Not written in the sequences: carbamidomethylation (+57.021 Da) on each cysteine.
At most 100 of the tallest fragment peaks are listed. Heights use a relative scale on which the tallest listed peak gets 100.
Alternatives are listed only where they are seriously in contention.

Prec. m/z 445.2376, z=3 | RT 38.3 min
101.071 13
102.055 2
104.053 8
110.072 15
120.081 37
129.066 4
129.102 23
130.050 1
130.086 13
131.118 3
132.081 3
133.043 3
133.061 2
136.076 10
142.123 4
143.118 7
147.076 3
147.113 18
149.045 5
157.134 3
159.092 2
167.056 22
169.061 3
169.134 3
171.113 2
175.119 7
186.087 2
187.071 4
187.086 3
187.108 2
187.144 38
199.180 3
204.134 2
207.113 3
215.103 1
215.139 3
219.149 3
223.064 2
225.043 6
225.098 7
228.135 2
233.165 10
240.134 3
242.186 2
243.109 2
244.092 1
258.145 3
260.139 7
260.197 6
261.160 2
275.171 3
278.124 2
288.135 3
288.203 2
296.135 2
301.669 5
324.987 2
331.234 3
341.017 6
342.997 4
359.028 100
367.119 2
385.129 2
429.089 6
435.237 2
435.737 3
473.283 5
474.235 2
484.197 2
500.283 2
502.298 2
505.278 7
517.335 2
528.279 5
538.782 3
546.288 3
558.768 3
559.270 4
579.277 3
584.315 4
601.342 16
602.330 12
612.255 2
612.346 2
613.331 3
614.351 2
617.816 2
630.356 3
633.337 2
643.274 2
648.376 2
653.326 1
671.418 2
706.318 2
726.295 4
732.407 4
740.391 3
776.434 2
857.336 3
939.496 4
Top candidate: VASHYQMSVALK
Estimated confidence: confident, 99%
Other candidates: none
Elemental formula: C59H96N16O17S; Mass error: +3.7 ppm; Explained intensity: 23%; Bonds covered: 10 of 11; From protein: Jagunal homolog 1b (jagn1b, A0A8C4EF36); Protein's organism: Dicentrarchus labrax
Peak annotations:
147.113 → y_1
260.197 → y_2
331.234 → y_3
517.335 → y_5
648.376 → y_6
776.434 → y_7
939.496 → y_8
538.782 → y_9(2+)
617.816 → y_11(2+)
171.113 → b_2
258.145 → b_3
129.102 → y_1-H2O
130.086 → y_1-NH3
242.186 → y_2-H2O
240.134 → b_3-H2O
143.118 → a_2
101.071 → Imm-Q
104.053 → Imm-M
110.072 → Imm-H
136.076 → Imm-Y

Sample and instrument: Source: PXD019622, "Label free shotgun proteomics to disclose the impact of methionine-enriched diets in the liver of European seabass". This one is from Dicentrarchus labrax. Recorded for this sample: material: liver; time: 85 days of feeding. Digested with trypsin. The measurements were made on Q Exactive.